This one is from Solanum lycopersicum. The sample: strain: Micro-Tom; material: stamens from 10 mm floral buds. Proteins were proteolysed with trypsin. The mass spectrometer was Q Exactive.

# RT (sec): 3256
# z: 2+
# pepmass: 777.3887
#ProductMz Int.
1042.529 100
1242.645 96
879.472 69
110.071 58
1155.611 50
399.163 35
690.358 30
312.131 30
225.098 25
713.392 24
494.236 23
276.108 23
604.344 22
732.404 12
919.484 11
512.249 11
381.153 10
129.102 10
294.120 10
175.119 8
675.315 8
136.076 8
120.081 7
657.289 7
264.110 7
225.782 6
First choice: SSHSLYFQSLQTR, 0.99
Matched intensity: 88% | Bond coverage: 8 of 12 | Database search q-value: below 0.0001 | From protein: Dolichyl-diphosphooligosaccharide--protein glycosyltransferase 48 kDa subunit (A0A3Q7EUP1) | Organism: Solanum lycopersicum
Peak labels: y8 (1042.529) | y10 (1242.645) | y7 (879.472) | imm(H) (110.071) | y9 (1155.611) | b4 (399.163) | y11(2+) (690.358) | b3 (312.131) | internal SH (225.098) | b5-18 (494.236) | y5 (604.344) | y6 (732.404) | b5 (512.249) | b4-18 (381.153) | b3-18 (294.120) | y1 (175.119) | b6 (675.315) | imm(Y) (136.076) | imm(F) (120.081)